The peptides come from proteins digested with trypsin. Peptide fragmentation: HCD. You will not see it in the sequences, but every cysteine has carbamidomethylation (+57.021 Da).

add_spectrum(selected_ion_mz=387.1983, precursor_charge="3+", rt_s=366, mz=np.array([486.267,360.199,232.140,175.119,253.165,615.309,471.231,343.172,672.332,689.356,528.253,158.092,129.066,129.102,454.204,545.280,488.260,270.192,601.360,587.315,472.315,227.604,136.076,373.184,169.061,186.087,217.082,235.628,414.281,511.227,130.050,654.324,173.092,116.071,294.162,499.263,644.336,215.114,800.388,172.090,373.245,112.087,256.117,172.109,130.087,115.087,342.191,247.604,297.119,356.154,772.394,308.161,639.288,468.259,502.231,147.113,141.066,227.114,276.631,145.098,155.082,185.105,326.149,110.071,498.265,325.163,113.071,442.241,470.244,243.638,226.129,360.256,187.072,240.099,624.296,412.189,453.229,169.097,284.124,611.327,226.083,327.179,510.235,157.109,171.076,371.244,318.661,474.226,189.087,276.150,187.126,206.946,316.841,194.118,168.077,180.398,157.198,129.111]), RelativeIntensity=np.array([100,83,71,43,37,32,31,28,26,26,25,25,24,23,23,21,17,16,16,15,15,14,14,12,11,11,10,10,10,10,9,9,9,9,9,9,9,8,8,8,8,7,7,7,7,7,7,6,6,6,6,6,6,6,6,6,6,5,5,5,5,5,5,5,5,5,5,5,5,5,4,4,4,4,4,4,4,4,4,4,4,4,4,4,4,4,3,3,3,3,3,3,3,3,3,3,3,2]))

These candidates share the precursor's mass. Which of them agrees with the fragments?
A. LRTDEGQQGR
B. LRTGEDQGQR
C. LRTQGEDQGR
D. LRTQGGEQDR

Answer: A

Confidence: confident, 99%
Interpreted peaks: 112.087: imm. R-NH3; 157.109: y(1)-H2O; 158.092: y(1)-NH3; 169.061: internal EG-H2O; 172.090: y(3)-NH3 2+; 175.119: y(1); 186.087: internal GQ; 187.072: internal EG; 189.087: internal TD-CO; 215.114: y(2)-NH3; 217.082: internal TD; 232.140: y(2); 243.638: b(4) 2+; 253.165: b(2)-NH3; 270.192: b(2); 308.161: b(5) 2+; 342.191: y(3)-H2O; 343.172: y(3)-NH3; 360.199: y(3); 371.244: b(3); 373.184: internal RTD; 468.259: b(4)-H2O; 470.244: y(4)-H2O; 471.231: y(4)-NH3; 486.267: b(4); 488.260: y(4); 528.253: y(5)-NH3; 545.280: y(5); 587.315: a(5); 615.309: b(5); 644.336: a(6); 654.324: b(6)-H2O; 672.332: b(6); 772.394: a(7); 800.388: b(7)